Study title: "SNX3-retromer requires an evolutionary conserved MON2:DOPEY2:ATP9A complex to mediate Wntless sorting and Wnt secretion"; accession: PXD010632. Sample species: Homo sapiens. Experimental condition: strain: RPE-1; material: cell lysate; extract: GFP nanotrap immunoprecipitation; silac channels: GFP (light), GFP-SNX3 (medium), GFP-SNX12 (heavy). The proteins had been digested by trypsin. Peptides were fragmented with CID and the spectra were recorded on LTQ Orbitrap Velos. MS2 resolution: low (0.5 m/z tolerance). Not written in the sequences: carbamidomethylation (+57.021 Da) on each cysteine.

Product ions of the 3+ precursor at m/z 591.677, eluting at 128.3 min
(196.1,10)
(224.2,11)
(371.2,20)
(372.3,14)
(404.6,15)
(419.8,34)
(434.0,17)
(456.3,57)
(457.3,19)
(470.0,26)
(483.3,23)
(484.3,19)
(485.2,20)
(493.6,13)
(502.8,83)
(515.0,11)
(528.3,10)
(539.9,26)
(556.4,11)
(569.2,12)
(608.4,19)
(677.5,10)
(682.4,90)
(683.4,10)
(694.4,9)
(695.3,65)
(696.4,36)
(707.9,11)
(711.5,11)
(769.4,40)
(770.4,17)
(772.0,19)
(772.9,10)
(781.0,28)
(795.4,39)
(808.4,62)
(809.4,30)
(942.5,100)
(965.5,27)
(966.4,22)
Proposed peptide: VIQEIWPVLSETLNK(+4)
Chance of being right: 90%
Alternative assignments: n/a
PTMs: a SILAC label on K15
Formula: C82H129[2H]4N19O24
Explained intensity: 47%
Backbone bonds with an ion: 6 of 14
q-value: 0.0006
Source protein: Transportin-3 (TNPO3, Q9Y5L0)
Location: 637-651
Species: Homo sapiens
Assigned peaks:
y7^2 404.6
b7^2 434.0
b8^2 483.3
y9^2 502.8
b9^2 539.9
y5 608.4
y6 695.3
y6 13C 696.4
y12-H2O^2 707.9
b6 769.4
b6 13C 770.4
y13-H2O^2 772.0
y13^2 781.0
y7 808.4
y7 13C 809.4
b8 965.5